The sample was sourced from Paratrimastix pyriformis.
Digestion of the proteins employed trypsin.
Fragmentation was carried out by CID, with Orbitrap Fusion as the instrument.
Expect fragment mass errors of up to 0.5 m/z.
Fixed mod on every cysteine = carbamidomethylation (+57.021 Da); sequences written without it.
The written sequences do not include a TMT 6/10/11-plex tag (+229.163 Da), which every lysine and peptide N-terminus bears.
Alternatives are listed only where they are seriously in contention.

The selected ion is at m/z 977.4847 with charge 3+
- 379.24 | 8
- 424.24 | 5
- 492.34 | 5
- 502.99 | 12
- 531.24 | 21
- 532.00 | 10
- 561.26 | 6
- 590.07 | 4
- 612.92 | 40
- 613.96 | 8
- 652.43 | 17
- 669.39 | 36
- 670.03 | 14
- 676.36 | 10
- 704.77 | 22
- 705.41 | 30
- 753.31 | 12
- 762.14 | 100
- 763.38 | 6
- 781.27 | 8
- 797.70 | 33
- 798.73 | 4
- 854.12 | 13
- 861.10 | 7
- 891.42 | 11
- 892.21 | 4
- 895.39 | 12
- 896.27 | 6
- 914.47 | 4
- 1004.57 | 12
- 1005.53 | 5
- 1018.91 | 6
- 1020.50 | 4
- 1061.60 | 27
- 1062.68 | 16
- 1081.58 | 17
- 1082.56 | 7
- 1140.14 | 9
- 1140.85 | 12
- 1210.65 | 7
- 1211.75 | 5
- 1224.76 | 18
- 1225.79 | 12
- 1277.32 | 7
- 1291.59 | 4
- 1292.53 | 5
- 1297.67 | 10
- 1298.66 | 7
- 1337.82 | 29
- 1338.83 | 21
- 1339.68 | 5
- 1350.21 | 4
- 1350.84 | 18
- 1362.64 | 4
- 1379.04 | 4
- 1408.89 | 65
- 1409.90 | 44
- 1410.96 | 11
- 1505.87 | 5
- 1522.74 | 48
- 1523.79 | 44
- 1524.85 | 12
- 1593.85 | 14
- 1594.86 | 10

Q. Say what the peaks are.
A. 379.24 is y3 | 492.34 is y4 | 502.99 is b7(2+) | 612.92 is b9(2+) | 652.43 is y5 | 669.39 is b10(2+) | 676.36 is b4 | 762.14 is y12(2+) | 797.70 is y13(2+) | 854.12 is y14(2+) | 861.10 is b14(2+) | 891.42 is b6 | 895.39 is y7 | 896.27 is y7 iso1 | 1004.57 is b7 | 1005.53 is b7 iso1 | 1020.50 is y17(2+) | 1061.60 is b8 | 1062.68 is b8 iso1 | 1081.58 is y8 | 1082.56 is y8 iso1 | 1140.14 is b18(2+) | 1210.65 is y9 | 1211.75 is y9 iso1 | 1224.76 is b9 | 1225.79 is b9 iso1 | 1297.67 is y10 | 1298.66 is y10 iso1 | 1337.82 is b10 | 1338.83 is b10 iso1 | 1350.21 is b21(2+) | 1379.04 is b22(2+) | 1408.89 is b11 | 1409.90 is b11 iso1 | 1505.87 is b12 | 1522.74 is y12 | 1523.79 is y12 iso1 | 1593.85 is y13 | 1594.86 is y13 iso1

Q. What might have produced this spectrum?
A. AFLDSQLGYLAPQSEWNECLFGR 99%

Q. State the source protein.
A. YgeY family selenium metabolism-linked hydrolase (PAPYR_7431, A0ABQ8UGZ3), residues 140 to 162.

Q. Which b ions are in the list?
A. b4, b6, b7, b8, b9, b10, b11, b12, b14, b18, b21 and b22.